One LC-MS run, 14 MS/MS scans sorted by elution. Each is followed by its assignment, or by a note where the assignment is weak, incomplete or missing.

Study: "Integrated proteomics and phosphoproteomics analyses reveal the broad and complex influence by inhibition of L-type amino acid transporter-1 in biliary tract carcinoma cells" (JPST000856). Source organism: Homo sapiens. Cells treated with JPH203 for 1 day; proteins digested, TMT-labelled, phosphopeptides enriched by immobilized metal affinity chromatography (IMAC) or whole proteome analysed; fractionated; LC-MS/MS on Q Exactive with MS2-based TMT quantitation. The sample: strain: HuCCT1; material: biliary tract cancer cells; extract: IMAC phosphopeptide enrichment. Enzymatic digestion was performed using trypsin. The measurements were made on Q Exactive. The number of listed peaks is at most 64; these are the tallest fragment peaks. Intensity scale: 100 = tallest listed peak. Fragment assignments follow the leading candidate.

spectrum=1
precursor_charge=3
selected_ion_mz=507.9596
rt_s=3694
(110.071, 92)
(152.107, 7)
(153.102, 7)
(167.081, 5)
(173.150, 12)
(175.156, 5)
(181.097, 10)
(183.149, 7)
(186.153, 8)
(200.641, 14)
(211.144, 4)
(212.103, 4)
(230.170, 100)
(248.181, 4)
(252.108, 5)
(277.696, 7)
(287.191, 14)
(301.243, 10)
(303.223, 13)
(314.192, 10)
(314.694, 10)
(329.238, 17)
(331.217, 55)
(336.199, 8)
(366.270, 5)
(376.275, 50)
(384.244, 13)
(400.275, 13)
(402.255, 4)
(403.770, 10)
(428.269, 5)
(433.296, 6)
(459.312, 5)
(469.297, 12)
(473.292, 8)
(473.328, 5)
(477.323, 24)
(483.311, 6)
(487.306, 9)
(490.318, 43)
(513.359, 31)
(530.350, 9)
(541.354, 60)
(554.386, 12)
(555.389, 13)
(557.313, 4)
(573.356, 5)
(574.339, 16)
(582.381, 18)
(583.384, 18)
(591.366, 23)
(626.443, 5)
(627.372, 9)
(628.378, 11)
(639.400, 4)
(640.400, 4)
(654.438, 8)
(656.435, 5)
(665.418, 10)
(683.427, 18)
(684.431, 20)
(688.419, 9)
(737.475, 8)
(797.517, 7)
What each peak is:
376.275  y1
490.318  y2
627.372  y3
314.192  y3^2
329.238  b1
400.275  b2
487.306  b3
473.292  y2-NH3
469.297  b3-H2O
582.381  b4-H2O
683.427  b5-H3PO4
301.243  a1
459.312  a3
110.071  immonium H
230.170  whole tag
314.694  y3^2 isotope
583.384  b4-H2O isotope
628.378  y3 isotope
684.431  b5-H3PO4 isotope
Proposed peptide: (tmt)-VASLT(ph)LHNK(tmt) at M+1
Confidence in the match: 0.80
Other candidates: (tmt)-VAS(ph)LTLHNK(tmt) at M+1, probability 0.20
Species: Homo sapiens | Measured neutral mass: 1520.857 Da (M+1 peak)

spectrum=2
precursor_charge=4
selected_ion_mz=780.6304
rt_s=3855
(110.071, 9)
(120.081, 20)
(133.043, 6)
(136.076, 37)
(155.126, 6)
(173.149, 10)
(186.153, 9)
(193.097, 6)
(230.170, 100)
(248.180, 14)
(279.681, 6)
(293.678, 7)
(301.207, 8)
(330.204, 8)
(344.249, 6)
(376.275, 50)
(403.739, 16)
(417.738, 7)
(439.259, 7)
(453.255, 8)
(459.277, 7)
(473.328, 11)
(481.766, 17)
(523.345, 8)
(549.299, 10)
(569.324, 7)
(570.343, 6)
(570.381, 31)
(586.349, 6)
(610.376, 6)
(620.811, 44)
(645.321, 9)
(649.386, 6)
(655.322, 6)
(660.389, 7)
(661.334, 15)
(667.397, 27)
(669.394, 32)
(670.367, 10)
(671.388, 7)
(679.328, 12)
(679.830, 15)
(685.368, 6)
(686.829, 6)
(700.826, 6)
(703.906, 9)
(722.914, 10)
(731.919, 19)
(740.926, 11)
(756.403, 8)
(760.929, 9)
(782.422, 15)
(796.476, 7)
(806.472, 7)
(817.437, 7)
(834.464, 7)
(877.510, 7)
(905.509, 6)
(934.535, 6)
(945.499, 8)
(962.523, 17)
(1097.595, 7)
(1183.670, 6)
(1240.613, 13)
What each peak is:
376.275  y1
523.345  y2
610.376  y3
667.397  y4
782.422  y5
570.343  y6^2
669.394  y8^2
586.349  b3
293.678  b3^2
834.464  b5
417.738  b5^2
905.509  b6
453.255  b6^2
962.523  b7
481.766  b7^2
1240.613  b9
620.811  b9^2
700.826  b10^2
649.386  y4-H2O
660.389  y8-H2O^2
703.906  y9-H3PO4^2
760.929  y10-H3PO4^2
569.324  b3-NH3
670.367  b4-NH3
817.437  b5-NH3
945.499  b7-NH3
806.472  a5
877.510  a6
934.535  a7
671.388  int PTK(tmt)N(deam)
120.081  immonium F
133.043  immonium C(cam)
136.076  immonium Y
230.170  whole tag
Proposed peptide: (tmt)-RAETFAGYDC(cam)TNS(ph)PTK(tmt)N(deam)GSFK(tmt)
Confidence in the match: 0.90
Precursor error: -3.7 ppm | Bonds covered: 13 of 20 | Species: Homo sapiens | Measured neutral mass: 3118.492 Da | Order taken from the database: R1-E3, T4-F5, Y8-D9, T11-S13, P14-T15

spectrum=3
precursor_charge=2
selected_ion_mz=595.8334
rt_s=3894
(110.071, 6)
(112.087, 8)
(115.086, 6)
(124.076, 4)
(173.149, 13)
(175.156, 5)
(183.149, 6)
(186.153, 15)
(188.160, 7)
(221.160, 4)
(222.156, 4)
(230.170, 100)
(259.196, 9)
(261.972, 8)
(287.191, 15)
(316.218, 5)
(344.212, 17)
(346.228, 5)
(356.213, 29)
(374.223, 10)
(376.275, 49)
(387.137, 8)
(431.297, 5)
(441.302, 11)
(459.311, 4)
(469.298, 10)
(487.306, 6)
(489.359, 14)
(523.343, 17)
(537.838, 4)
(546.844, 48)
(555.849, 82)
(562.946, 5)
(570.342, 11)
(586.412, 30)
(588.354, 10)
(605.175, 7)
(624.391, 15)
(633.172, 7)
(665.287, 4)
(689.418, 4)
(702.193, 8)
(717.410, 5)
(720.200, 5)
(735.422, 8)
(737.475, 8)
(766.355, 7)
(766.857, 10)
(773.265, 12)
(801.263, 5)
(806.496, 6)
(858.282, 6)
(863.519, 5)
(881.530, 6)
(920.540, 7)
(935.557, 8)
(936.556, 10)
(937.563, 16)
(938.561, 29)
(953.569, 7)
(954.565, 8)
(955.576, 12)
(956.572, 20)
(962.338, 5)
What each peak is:
624.391  y5
737.475  y6
287.191  b1
806.496  y7-H3PO4
356.213  b2-H3PO4
469.298  b3-H3PO4
259.196  a1
546.844  p-H3PO4^2
112.087  immonium R-NH3
230.170  whole tag
Proposed peptide: (tmt)-GS(ph)LPPRVR
Confidence in the match: 0.55
Other candidates: something else, probability 0.45
Measured neutral mass: 1189.652 Da

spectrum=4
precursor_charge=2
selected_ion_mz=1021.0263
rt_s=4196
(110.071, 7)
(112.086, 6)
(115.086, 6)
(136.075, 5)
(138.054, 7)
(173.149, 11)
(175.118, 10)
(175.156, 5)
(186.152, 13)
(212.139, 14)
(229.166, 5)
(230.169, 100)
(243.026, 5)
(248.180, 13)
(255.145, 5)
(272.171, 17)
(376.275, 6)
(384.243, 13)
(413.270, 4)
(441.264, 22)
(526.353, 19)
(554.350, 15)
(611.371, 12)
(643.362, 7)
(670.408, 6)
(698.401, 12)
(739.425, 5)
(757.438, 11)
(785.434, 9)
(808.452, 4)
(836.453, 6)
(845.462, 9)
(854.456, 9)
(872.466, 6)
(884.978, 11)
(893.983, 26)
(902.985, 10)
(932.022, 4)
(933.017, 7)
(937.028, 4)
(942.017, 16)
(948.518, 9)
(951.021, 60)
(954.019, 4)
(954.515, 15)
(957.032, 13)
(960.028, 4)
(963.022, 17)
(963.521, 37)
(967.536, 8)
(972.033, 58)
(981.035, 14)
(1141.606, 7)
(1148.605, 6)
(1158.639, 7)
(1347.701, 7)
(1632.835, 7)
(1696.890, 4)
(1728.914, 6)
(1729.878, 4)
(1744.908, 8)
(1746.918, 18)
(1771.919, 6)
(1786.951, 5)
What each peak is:
175.118  y1
272.171  y2
384.243  b2
441.264  b3
554.350  b4
611.371  b5
698.401  b6
785.434  b7
872.466  b8
1148.605  b10
255.145  y2-NH3
1158.639  y11-H3PO4
854.456  b8-H2O
967.536  b9-H2O
836.453  b16-H3PO4^2
884.978  b17-H3PO4^2
413.270  a3
526.353  a4
670.408  a6
757.438  a7
972.033  p-H3PO4^2
112.086  immonium R-NH3
136.075  immonium Y
230.169  whole tag
Proposed peptide: (tmt)-PGGLGSSSLYGLGAS(ph)RPR
Confidence in the match: 0.90
Other candidates: (tmt)-PGGLGSSS(ph)LYGLGASRPR, probability 0.05
Precursor error: +1.2 ppm | Bonds covered: 10 of 17 | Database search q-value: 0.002 | Species: Homo sapiens | Measured neutral mass: 2040.038 Da | Order taken from the database: P1-G2, L9-Y10, G11-R16

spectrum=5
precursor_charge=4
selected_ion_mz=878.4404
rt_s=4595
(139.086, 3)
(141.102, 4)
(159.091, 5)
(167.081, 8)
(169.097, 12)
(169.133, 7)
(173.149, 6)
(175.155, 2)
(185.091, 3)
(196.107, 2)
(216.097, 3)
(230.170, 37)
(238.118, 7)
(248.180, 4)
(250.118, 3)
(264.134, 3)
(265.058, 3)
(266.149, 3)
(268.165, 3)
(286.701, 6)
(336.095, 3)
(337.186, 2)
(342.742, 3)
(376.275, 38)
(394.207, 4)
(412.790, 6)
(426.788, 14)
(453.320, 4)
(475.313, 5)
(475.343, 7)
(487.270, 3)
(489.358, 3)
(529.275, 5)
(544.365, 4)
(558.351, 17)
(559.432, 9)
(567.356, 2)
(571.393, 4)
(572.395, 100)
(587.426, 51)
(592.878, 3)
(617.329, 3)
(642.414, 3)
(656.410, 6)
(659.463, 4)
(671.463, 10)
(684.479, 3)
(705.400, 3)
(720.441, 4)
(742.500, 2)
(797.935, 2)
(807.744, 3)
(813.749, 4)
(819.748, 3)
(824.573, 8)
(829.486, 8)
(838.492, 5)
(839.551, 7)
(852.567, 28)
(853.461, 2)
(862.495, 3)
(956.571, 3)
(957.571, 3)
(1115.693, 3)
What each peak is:
376.275  y1
475.343  y2
572.395  y3
286.701  y3^2
671.463  y4
742.500  y5
839.551  y6
587.426  b1
684.479  b2
342.742  b2^2
852.567  b4
426.788  b4^2
475.313  b5^2
705.400  b9^2
1115.693  b7-H3PO4
558.351  b7-H3PO4^2
656.410  b9-H3PO4^2
720.441  b10-H3PO4^2
559.432  a1
824.573  a4
141.102  int PA-CO
167.081  int PS-H2O
169.097  int PA
185.091  int PS
216.097  int QS
265.058  int PS(ph)
266.149  int PPA
268.165  int PAV
336.095  int S(ph)PA
159.091  immonium W
230.170  whole tag
Proposed peptide: (tmt)-K(tmt)PPAPPS(ph)PVQSQS(ph)PSTNWS(ph)PAVPVK(tmt)
Confidence in the match: 0.50
Other candidates: (tmt)-K(tmt)PPAPPS(ph)PVQSQSPS(ph)TNWS(ph)PAVPVK(tmt), probability 0.10; (tmt)-K(tmt)PPAPPS(ph)PVQSQSPST(ph)NWS(ph)PAVPVK(tmt), probability 0.10; (tmt)-K(tmt)PPAPPS(ph)PVQSQS(ph)PS(ph)TNWSPAVPVK(tmt), probability 0.05; something else, probability 0.25
Measured neutral mass: 3509.732 Da

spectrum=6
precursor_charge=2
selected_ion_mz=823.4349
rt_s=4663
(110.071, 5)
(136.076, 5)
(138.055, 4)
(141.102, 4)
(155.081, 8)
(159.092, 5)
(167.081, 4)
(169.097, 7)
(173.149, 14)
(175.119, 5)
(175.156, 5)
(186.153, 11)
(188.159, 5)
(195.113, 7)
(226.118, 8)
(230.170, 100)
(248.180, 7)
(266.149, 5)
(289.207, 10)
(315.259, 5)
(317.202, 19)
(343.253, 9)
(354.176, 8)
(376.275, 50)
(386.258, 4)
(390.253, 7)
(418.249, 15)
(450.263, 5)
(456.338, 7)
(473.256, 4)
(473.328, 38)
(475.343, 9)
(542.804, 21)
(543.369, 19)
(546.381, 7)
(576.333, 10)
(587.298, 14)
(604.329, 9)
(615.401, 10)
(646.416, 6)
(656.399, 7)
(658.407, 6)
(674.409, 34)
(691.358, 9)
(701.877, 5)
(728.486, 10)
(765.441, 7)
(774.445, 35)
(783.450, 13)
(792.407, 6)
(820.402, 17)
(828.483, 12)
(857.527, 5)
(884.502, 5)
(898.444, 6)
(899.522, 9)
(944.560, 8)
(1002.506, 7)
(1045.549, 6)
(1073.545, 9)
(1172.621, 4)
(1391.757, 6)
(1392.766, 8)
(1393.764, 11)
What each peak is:
376.275  y1
475.343  y2
546.381  y3
317.202  b1
418.249  b2
604.329  b3
691.358  b4
820.402  b5
615.401  y4-H3PO4
728.486  y5-H3PO4
857.527  y6-H3PO4
944.560  y7-H3PO4
1002.506  b7-H3PO4
1073.545  b8-H3PO4
1172.621  b9-H3PO4
289.207  a1
390.253  a2
576.333  a3
792.407  a5
774.445  p-H3PO4^2
159.092  immonium W
230.170  whole tag
Proposed peptide: (tmt)-STWSQ(deam)LS(ph)AVK(tmt)
Confidence in the match: 0.90
Precursor error: +1.4 ppm | Bonds covered: 8 of 9 | Species: Homo sapiens | Measured neutral mass: 1644.855 Da | Order taken from the database: L6-S7

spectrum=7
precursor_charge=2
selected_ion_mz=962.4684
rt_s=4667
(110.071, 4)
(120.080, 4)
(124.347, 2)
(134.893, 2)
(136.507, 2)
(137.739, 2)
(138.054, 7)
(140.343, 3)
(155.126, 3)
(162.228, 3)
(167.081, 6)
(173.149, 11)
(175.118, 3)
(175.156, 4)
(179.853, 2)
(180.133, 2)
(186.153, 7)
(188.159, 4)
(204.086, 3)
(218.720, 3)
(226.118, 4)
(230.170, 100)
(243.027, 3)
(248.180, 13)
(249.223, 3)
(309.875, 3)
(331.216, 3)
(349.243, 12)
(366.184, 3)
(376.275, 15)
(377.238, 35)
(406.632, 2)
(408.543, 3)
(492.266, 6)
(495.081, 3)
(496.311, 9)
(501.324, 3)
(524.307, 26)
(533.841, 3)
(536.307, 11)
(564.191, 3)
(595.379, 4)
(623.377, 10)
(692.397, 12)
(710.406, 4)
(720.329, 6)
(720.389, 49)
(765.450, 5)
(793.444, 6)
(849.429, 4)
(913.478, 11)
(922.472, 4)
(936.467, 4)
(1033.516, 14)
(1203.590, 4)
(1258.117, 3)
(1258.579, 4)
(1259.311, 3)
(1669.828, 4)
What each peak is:
376.275  y1
536.307  y2
720.389  y4
849.429  y5
936.467  y6
1033.516  y7
377.238  b1
524.307  b2
623.377  b3
710.406  b4
1203.590  y9-H3PO4
692.397  b4-H2O
793.444  b5-H3PO4
349.243  a1
496.311  a2
595.379  a3
913.478  p-H3PO4^2
120.080  immonium F
230.170  whole tag
Proposed peptide: (tmt)-FFVST(ph)PSQ(deam)PSC(cam)K(tmt)
Confidence in the match: 0.90
Precursor error: -1.7 ppm | Bonds covered: 10 of 11 | Species: Homo sapiens | Measured neutral mass: 1922.922 Da | Order taken from the database: P9-S10

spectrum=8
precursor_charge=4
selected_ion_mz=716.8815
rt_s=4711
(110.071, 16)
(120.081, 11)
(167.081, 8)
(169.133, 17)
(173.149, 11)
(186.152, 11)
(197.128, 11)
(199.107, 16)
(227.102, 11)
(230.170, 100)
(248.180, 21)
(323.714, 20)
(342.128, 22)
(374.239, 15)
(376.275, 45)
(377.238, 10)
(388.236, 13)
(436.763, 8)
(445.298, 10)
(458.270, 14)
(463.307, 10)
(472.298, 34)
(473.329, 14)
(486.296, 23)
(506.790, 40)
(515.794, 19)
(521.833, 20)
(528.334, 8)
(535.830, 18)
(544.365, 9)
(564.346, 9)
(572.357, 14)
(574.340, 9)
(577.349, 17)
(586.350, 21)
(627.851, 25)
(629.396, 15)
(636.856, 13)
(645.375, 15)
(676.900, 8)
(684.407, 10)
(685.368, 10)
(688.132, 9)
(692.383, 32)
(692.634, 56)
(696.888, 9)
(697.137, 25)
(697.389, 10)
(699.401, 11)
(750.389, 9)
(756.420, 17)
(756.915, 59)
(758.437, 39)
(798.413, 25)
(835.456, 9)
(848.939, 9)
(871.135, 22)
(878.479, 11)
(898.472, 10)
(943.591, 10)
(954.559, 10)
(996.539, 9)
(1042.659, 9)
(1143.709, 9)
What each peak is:
376.275  y1
377.238  b1
323.714  b3^2
388.236  b4^2
436.763  b5^2
486.296  b6^2
535.830  b7^2
586.350  b8^2
699.401  b10^2
756.915  b11^2
445.298  y2-H3PO4
574.340  y3-H3PO4
645.375  y4-H3PO4
506.790  y8-H3PO4^2
627.851  y10-H3PO4^2
685.368  y11-H3PO4^2
798.413  y13-H3PO4^2
848.939  y14-H3PO4^2
898.472  y15-H3PO4^2
996.539  y17-H3PO4^2
629.396  b3-NH3
758.437  b4-NH3
954.559  b6-NH3
577.349  b8-H2O^2
692.383  p-H3PO4^4
169.133  int PV-CO
197.128  int PV
199.107  int TP
227.102  int EP
342.128  int PQ(deam)D
120.081  immonium F
230.170  whole tag
692.634  p-H3PO4^4 isotope
Proposed peptide: (tmt)-FLREPVVTPQ(deam)DLEGPGRAES(ph)K(tmt)
Confidence in the match: 0.90
Precursor error: +2.9 ppm | Bonds covered: 10 of 20 | Species: Homo sapiens | Measured neutral mass: 2863.497 Da | Order taken from the database: L2-R3, P9-Q10, L12-S20

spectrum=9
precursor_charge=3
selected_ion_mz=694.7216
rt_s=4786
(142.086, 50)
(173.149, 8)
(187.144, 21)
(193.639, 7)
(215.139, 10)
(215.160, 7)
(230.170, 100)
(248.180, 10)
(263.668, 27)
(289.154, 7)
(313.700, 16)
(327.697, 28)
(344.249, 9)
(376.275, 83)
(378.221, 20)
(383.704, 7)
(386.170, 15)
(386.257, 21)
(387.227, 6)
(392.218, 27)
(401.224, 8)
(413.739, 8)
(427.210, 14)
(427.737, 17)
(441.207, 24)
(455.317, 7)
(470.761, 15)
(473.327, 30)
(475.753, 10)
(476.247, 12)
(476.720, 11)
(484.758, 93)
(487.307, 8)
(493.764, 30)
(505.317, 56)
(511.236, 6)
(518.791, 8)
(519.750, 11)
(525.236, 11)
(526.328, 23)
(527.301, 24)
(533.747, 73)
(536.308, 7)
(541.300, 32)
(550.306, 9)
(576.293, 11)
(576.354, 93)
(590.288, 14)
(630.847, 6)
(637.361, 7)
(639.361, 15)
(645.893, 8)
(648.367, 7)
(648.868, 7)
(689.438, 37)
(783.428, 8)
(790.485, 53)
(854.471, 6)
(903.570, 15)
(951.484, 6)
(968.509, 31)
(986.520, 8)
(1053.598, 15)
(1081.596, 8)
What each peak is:
376.275  y1
193.639  b1^2
441.207  b5^2
476.720  b6^2
533.747  b7^2
590.288  b8^2
487.307  y2-NH3
526.328  b3-H3PO4
263.668  b3-H3PO4^2
327.697  b4-H3PO4^2
783.428  b5-H3PO4
392.218  b5-H3PO4^2
854.471  b6-H3PO4
427.737  b6-H3PO4^2
968.509  b7-H3PO4
484.758  b7-H3PO4^2
525.236  b7-NH3^2
1081.596  b8-H3PO4
541.300  b8-H3PO4^2
648.367  b10-H3PO4^2
187.144  int LT-CO
215.139  int LT
230.170  whole tag
648.868  b10-H3PO4^2 isotope
Proposed peptide: (tmt)-RAS(ph)QEANLLTLAQK(tmt) at M+1
Confidence in the match: 0.85
Other candidates: something else, probability 0.15
Bonds covered: 6 of 13 | Species: Homo sapiens | Measured neutral mass: 2081.143 Da (M+1 peak) | Order taken from the database: A2-E5, L9-Q13

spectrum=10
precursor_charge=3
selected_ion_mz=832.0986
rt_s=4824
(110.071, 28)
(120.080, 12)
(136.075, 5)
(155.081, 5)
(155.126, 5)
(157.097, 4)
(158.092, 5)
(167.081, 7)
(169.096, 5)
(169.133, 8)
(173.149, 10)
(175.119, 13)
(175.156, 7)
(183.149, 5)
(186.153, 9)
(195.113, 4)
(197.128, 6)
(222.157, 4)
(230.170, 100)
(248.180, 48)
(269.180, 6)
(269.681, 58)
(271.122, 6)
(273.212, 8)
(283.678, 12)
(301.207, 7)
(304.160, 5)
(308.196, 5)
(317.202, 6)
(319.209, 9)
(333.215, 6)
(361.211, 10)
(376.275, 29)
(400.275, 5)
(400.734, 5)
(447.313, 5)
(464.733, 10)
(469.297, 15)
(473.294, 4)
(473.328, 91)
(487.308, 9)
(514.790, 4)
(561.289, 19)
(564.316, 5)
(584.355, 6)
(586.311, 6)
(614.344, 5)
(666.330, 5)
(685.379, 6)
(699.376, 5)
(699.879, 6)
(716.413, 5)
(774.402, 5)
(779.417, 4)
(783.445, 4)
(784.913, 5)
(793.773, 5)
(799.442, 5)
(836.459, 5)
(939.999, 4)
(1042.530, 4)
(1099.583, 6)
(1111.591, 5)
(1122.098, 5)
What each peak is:
376.275  y1
473.328  y2
716.413  y4
361.211  b1
561.289  b3
1042.530  b7
699.376  b10^2
584.355  y3-NH3
464.733  b6-NH3^2
333.215  a1
799.442  p-H3PO4^3
308.196  int PPL
230.170  whole tag
699.879  b10^2 isotope
Proposed peptide: (tmt)-MAEMRPPLIET(ph)SIN(deam)QPK(tmt)
Confidence in the match: 0.30
Other candidates: (tmt)-MAEMRPPLIET(ph)SINQ(deam)PK(tmt), probability 0.20; (tmt)-MAEMRPPLIETS(ph)INQPK(tmt) at M+1, probability 0.10; (tmt)-MAEMRPPLIET(ph)SINQPK(tmt) at M+1, probability 0.10; something else, probability 0.30
Measured neutral mass: 2493.274 Da

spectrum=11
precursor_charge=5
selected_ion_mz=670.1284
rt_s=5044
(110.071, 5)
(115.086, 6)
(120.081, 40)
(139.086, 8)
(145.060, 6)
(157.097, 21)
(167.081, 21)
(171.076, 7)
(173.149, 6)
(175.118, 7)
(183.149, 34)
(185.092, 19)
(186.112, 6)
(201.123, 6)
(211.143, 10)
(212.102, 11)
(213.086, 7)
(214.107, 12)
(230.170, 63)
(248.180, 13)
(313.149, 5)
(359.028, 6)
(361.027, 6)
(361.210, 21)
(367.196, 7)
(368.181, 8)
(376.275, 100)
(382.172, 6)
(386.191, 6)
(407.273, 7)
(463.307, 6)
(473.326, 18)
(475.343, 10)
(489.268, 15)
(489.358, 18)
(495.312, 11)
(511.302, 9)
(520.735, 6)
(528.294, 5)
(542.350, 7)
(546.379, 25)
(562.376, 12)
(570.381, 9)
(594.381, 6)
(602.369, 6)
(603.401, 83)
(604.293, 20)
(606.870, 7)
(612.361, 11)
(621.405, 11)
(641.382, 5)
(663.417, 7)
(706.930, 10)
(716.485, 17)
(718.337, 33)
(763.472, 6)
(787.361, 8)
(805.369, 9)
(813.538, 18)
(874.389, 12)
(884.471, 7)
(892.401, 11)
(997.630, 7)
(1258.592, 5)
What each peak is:
376.275  y1
489.358  y2
546.379  y3
603.401  y4
716.485  y5
813.538  y6
407.273  y6^2
997.630  y8
361.210  b1
489.268  b2
604.293  b3
718.337  b4
787.361  b5-H3PO4
874.389  b6-H3PO4
1258.592  b10-H3PO4
145.060  int GS
157.097  int SP-CO
167.081  int SP-H2O
183.149  int PL-CO
185.092  int SP
201.123  int SI
211.143  int PL
212.102  int PN
313.149  int PNT
120.081  immonium F
230.170  whole tag
Proposed peptide: (tmt)-MQN(deam)NS(ph)SPSISPNTSFTSDGSPSPLGGIK(tmt)
Confidence in the match: 0.85
Other candidates: something else, probability 0.15
Precursor error: +6.4 ppm | Bonds covered: 11 of 27 | Species: Homo sapiens | Measured neutral mass: 3345.606 Da | Order taken from the database: S5-S20, P21-S22

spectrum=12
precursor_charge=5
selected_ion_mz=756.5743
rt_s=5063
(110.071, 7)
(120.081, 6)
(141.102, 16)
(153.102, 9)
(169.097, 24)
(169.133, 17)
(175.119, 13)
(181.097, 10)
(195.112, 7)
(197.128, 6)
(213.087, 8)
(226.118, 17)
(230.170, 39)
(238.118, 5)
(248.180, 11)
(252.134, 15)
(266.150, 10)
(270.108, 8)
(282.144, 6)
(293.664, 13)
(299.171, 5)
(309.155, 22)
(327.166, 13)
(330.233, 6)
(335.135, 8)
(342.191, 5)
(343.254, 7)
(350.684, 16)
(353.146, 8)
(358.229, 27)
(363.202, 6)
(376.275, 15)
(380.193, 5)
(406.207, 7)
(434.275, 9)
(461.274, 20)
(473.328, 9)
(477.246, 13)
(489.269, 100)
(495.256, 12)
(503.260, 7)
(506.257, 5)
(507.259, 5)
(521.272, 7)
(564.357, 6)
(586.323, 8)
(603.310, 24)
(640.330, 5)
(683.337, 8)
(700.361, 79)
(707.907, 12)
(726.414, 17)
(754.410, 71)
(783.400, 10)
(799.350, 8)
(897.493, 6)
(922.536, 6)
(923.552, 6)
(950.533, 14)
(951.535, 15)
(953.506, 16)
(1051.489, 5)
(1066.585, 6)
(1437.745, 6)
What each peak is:
175.119  y1
506.257  y4
603.310  y5
700.361  y6
350.684  y6^2
1051.489  y9
358.229  b2
489.269  b3
586.323  b4
754.410  b6
950.533  b8
683.337  y6-NH3
783.400  y7-H3PO4
953.506  y9-H3PO4
1066.585  y10-H3PO4
330.233  a2
461.274  a3
726.414  a6
922.536  a8
141.102  int PA-CO
169.097  int PA
169.133  int PV-CO
195.112  int PP
197.128  int PV
213.087  int PD
226.118  int PAG
252.134  int PPG
266.150  int PPA
270.108  int PDG
327.166  int PAGT
363.202  int PPAP
495.256  int PAGTPA
521.272  int PPGPAT
230.170  whole tag
507.259  y4 isotope
951.535  b8 isotope
Proposed peptide: (tmt)-GAMPPAPVPAGTPAPPGPATM(ox)MPDGTLGLT(ph)PPTTER at M+2
Confidence in the match: 0.90
Bonds covered: 10 of 35 | Species: Homo sapiens | Measured neutral mass: 3777.835 Da (M+2 peak) | Order taken from the database: G1-A2, P5-A6, P7-V8, P9-L27, G28-T30, T33-E35

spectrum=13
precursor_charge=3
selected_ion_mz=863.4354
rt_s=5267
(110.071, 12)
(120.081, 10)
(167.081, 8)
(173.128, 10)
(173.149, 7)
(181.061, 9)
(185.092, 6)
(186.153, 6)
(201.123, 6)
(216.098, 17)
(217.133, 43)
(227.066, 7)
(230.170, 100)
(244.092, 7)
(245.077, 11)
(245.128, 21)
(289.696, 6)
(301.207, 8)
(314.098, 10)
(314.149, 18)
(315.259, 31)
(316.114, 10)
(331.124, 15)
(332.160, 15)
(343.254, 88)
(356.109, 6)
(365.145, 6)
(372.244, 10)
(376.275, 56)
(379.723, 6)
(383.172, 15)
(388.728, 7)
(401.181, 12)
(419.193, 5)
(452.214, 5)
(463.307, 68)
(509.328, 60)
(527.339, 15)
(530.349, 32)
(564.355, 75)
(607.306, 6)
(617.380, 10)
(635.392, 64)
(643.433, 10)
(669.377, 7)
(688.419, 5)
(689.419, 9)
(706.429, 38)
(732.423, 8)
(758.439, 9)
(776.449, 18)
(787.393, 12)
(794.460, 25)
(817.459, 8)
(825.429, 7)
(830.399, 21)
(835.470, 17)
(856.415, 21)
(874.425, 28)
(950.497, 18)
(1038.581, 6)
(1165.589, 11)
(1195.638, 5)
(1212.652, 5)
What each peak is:
376.275  y1
463.307  y2
564.355  y3
635.392  y4
706.429  y5
835.470  y6
950.497  y7
1165.589  y9
343.254  b1
527.339  b3
617.380  y4-H2O
688.419  y5-H2O
817.459  y6-H2O
509.328  b3-H2O
787.393  b5-H2O
794.460  b6-H3PO4
874.425  b6-H2O
1038.581  b8-H3PO4
1212.652  b10-H3PO4
315.259  a1
167.081  int PS-H2O
173.128  int SL-CO
185.092  int PS
201.123  int SL
216.098  int SQ
217.133  int PF-CO
244.092  int QD
245.077  int DQ(deam)
245.128  int PF
314.149  int SPF-H2O
316.114  int DQ(deam)A
331.124  int SQD
332.160  int SPF
419.193  int SPFS
120.081  immonium F
230.170  whole tag
Proposed peptide: (tmt)-LPSPT(ph)SPFSSLSQDQ(deam)AATSK(tmt)
Confidence in the match: 0.90
Precursor error: +0.8 ppm | Bonds covered: 10 of 19 | Species: Homo sapiens | Measured neutral mass: 2587.284 Da | Order taken from the database: P2-S3, P4-L11, S12-Q13

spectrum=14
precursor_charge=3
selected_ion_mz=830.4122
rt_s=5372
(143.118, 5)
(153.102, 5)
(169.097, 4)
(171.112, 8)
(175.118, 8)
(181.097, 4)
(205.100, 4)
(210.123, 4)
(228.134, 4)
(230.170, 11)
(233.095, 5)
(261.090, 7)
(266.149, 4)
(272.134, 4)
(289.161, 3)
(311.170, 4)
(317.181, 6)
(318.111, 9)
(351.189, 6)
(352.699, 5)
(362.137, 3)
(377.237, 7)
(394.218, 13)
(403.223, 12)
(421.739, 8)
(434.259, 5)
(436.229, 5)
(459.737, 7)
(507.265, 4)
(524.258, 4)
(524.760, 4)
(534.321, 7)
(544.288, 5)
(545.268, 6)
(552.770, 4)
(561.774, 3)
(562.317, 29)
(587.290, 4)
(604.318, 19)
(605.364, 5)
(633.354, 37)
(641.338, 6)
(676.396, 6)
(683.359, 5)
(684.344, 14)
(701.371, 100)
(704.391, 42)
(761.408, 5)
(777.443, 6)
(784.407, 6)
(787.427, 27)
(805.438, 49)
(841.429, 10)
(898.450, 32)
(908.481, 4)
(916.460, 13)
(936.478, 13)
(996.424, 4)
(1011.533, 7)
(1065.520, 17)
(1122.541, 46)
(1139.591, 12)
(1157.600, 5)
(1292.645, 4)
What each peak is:
175.118  y1
289.161  y2
436.229  y3
507.265  y4
604.318  y5
701.371  y6
351.189  y6^2
996.424  y9
377.237  b1
434.259  b2
562.317  b3
633.354  b4
704.391  b5
805.438  b6
272.134  y2-NH3
587.290  y5-NH3
684.344  y6-NH3
784.407  y7-H3PO4
841.429  y8-H3PO4
898.450  y9-H3PO4
1011.533  y10-H3PO4
1139.591  y12-H3PO4
787.427  b6-H2O
534.321  a3
676.396  a5
777.443  a6
143.118  int GI-CO
169.097  int PA
171.112  int GI
228.134  int GIG
266.149  int PPA
230.170  whole tag
Proposed peptide: (tmt)-FGQAATM(ox)EGIGAIGGT(ph)PPAFNR at M+1
Confidence in the match: 0.99
Bonds covered: 13 of 21 | Species: Homo sapiens | Measured neutral mass: 2488.215 Da (M+1 peak) | Order taken from the database: M7-I13, G14-T16